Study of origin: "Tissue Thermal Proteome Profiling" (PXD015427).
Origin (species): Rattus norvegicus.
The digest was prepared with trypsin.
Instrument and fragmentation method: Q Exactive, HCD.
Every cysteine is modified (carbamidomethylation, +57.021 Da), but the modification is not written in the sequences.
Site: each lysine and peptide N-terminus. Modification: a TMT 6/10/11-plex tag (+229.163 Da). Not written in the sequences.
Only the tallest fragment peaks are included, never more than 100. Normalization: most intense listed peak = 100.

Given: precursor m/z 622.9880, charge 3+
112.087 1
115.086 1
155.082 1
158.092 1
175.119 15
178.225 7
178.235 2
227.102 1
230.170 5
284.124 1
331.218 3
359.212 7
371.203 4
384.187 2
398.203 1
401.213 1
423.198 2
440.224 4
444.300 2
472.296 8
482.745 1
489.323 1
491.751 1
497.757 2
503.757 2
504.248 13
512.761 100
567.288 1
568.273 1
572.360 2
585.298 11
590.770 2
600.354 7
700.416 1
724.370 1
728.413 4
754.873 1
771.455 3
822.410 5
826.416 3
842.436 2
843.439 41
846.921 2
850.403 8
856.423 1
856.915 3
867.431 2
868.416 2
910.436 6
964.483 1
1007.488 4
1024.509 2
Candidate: ELQQDPGERPSPER
Reliability: high, 99%
Mass error: -0.7 ppm; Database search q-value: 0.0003; Protein match: Serine/threonine-protein phosphatase 4 regulatory subunit 1 (Ppp4r1, Q8VI02); Location: 468-481
Assignments: 112.087 -> imm. R-17; 155.082 -> int. PG; 158.092 -> y1-17; 175.119 -> y1; 227.102 -> int. PE; 230.170 -> whole tag; 284.124 -> int. PGE; 331.218 -> a1; 359.212 -> b1; 371.203 -> y6(2+); 384.187 -> y3-17; 401.213 -> y3; 440.224 -> int. PGER; 444.300 -> a2; 472.296 -> b2; 503.757 -> y9-18(2+); 504.248 -> y9-17(2+); 512.761 -> y9(2+); 567.288 -> y5-18; 568.273 -> y5-17; 572.360 -> a3; 585.298 -> y5; 600.354 -> b3; 700.416 -> a4; 724.370 -> y6-17; 728.413 -> b4; 754.873 -> y13(2+); 826.416 -> b5-17; 843.439 -> b5; 846.921 -> b13(2+); 910.436 -> y8-17; 1007.488 -> y9-17; 1024.509 -> y9